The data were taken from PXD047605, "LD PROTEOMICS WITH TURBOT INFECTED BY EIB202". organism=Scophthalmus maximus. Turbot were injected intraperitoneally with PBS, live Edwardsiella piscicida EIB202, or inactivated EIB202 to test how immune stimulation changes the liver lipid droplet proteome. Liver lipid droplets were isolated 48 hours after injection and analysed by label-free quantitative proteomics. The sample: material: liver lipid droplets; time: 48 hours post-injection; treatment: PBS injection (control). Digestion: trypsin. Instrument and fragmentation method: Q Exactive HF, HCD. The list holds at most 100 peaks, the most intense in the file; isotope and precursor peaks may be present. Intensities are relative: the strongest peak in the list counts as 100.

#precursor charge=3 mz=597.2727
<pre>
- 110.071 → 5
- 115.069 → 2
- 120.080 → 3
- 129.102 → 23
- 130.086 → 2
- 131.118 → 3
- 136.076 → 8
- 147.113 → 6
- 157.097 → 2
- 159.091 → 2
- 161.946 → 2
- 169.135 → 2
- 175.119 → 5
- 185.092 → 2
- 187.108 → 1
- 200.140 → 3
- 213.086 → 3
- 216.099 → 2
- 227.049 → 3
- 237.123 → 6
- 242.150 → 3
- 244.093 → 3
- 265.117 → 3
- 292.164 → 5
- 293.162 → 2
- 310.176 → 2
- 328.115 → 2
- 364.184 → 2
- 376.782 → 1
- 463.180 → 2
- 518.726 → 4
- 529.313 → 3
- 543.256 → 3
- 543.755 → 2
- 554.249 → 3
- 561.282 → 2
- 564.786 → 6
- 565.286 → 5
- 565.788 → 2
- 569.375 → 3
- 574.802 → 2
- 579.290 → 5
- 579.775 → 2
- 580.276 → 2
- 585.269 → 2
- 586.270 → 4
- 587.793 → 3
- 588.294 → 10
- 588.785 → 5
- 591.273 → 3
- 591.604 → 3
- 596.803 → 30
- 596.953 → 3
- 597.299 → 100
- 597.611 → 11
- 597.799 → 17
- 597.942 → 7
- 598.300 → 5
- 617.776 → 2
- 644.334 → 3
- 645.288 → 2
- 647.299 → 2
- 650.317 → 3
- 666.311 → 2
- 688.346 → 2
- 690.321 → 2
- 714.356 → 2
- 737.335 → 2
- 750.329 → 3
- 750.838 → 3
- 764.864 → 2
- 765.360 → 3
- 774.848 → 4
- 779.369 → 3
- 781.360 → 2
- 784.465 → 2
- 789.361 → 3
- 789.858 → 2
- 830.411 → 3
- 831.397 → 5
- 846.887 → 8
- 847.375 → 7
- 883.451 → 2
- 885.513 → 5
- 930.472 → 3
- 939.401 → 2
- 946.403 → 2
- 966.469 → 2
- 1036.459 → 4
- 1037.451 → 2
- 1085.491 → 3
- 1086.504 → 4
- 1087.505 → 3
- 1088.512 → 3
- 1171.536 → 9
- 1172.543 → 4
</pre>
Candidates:
1. PDDYKPEDWDERPK: 99%
Modifications: none
Molecular formula: C79H112N20O28
Mass error: +0.4 ppm
Matched intensity: 18%
Backbone bonds with an ion: 8 of 13
Ion assignments:
* 129.102 = y1-H2O
* 130.086 = y1-NH3
* 136.076 = imm. Y
* 147.113 = y1
* 159.091 = imm. W
* 185.092 = a2
* 213.086 = b2
* 328.115 = b3
* 529.313 = y4
* 586.270 = y9++
* 591.273 = precursor-H2O+++
* 591.604 = precursor-H2O+++ 13C
* 644.334 = y5
* 650.317 = y10++
* 789.361 = y12++
* 789.858 = y12++ 13C
* 830.411 = y6
* 1171.536 = y9
* 1172.543 = y9 13C